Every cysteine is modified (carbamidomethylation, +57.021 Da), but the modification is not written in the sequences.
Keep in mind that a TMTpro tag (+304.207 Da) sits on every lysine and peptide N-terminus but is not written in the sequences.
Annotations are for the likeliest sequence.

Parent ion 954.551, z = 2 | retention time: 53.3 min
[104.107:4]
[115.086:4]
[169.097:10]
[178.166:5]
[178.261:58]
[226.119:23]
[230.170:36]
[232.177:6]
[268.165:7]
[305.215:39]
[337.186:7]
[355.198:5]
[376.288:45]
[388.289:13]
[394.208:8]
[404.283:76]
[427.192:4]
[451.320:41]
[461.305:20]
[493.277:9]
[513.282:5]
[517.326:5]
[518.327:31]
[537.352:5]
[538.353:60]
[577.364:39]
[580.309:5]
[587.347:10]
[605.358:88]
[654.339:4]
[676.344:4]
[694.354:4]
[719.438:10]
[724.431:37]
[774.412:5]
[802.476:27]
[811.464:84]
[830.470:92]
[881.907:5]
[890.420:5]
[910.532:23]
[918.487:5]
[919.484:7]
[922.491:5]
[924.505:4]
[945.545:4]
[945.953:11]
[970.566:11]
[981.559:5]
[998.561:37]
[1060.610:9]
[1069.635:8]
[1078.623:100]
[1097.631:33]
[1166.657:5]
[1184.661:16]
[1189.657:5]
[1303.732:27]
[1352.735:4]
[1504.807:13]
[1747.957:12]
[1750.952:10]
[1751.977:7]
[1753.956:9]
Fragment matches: 169.097 internal-PA | 226.119 internal-PQ | 268.165 internal-PAV | 305.215 whole tag | 355.198 internal-PAVS | 376.288 a(1) | 394.208 internal-PQPA | 404.283 b(1) | 451.320 y(1) | 461.305 b(2) | 493.277 internal-PQPAV | 518.327 b(3) | 538.353 y(2) | 577.364 a(4) | 580.309 internal-PQPAVS | 587.347 b(4)-H2O | 605.358 b(4) | 724.431 y(3) | 802.476 a(6) | 811.464 y(4) | 830.470 b(6) | 910.532 y(5) | 945.545 prec-H2O++ | 970.566 a(8) | 998.561 b(8) | 1060.610 y(7)-H2O | 1069.635 a(9) | 1078.623 y(7) | 1097.631 b(9) | 1166.657 b(10)-H2O | 1184.661 b(10) | 1189.657 y(8)-NH3 | 1303.732 y(9) | 1352.735 b(11)-H2O | 1504.807 y(12)
Interpretation: VGGSPQPAVSWSK - 0.99
Modified residues: only the fixed ones; Molecular formula: C74[13C]14H140N18[15N]4O24; Calculated mass: 1907.0762 Da; Intensity explained: 80%; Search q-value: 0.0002; Taxon: Mus musculus; Measured neutral mass: 1907.087 Da; Residues whose order the peaks leave open: P5-Q6, P7-A8

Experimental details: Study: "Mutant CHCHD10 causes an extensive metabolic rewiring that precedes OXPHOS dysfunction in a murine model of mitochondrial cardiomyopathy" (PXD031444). Sampled organism(s): Mus musculus. Sample details: material: heart. The protease used was trypsin. Fragmentation by HCD; spectra measured on Orbitrap Fusion Lumos.